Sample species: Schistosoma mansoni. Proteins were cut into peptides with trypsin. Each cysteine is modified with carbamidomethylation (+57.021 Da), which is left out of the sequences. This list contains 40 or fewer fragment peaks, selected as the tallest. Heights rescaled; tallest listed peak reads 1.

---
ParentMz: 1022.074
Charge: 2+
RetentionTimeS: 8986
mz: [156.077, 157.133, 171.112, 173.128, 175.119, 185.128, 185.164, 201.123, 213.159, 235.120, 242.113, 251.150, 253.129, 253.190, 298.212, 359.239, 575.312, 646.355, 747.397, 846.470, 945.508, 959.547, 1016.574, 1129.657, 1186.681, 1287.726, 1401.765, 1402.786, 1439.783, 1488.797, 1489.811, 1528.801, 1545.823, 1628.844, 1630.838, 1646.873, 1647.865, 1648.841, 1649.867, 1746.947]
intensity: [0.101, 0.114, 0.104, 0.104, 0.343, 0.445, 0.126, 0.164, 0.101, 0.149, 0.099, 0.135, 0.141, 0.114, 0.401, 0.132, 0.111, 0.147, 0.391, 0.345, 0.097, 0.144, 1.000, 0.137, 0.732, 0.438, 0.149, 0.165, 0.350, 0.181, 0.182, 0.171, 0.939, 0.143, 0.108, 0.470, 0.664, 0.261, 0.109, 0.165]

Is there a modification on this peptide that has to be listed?
No, there is none to report.

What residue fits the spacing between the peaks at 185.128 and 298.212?
For a gap of 113.084, the match is leucine or isoleucine (L/I), with residue mass 113.084.

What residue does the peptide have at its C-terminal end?
The residue is arginine (R).

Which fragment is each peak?
| m/z | ion |
|---|---|
| 157.13 | a2 |
| 171.11 | GI internal |
| 173.13 | VT-CO internal |
| 175.12 | y1 |
| 185.13 | b2 |
| 185.16 | IV-CO internal |
| 201.12 | VT internal |
| 213.16 | IV internal |
| 298.21 | b3 |
| 359.24 | y3 |
| 575.31 | y5 |
| 646.36 | y6 |
| 747.40 | y7 |
| 846.47 | y8 |
| 959.55 | y9 |
| 1016.57 | y10 |
| 1129.66 | y11 |
| 1186.68 | y12 |
| 1287.73 | y13 |
| 1401.77 | y14 |
| 1488.80 | y15 |
| 1489.81 | y15 M+1 |
| 1528.80 | y16-NH3 |
| 1545.82 | y16 |
| 1628.84 | y17-H2O |
| 1646.87 | y17 |
| 1647.87 | y17 M+1 |

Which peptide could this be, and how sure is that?
#1 LAIVTGSNTGIGLVTASELAR (confident, 99%)

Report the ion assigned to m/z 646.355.
m/z 646.355: y6, the last 6 residues (ASELAR), charge 1+.